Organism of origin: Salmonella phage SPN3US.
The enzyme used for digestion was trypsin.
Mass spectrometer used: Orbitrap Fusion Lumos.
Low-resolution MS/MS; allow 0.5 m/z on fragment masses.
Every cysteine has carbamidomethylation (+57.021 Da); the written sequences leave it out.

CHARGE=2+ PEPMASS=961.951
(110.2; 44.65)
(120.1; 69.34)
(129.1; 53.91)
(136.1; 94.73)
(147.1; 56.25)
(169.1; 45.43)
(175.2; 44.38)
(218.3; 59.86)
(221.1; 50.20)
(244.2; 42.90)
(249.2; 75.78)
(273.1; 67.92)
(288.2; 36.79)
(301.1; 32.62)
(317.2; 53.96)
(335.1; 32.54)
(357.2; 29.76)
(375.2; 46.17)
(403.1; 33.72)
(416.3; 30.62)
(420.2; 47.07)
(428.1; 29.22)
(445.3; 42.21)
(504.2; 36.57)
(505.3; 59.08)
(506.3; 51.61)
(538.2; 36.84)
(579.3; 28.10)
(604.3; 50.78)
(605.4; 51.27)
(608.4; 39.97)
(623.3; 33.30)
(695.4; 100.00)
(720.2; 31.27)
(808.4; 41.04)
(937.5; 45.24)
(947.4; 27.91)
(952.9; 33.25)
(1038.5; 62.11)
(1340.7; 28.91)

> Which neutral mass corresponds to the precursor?
The calculation (m/z − 1.00728) × 2 returns 1921.887 Da.

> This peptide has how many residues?
Residues: 17.

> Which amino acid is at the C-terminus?
Lysine (K).

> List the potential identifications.
FTGNYGNMTEISYQVAK
Reliability: 99%

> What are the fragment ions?
y1 +K (147.1), y2 +A (218.3), y3 +V (317.2), y4 +Q (445.3), y5 +Y (608.4), y6 +S (695.4), y7 +I (808.4), y8 +E (937.5), y9 +T (1038.5), y12 +GNM (1340.7), b2 +FT (249.2), b4 +GN (420.2), y1-H2O (129.1), y4-NH3 (428.1), b3-H2O (288.2), b6-NH3 (623.3), a2 (221.1), precursor-H2O++ (952.9), Y immonium (136.1)

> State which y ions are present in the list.
y1, y2, y3, y4, y5, y6, y7, y8, y9 and y12.

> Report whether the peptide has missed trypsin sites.
The peptide contains none.

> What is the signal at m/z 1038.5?
m/z 1038.5 = y9; the last 9 residues (TEISYQVAK), charge 1+.

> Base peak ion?
m/z 695.4 is due to y6, that is, the last 6 residues (SYQVAK), charge 1+.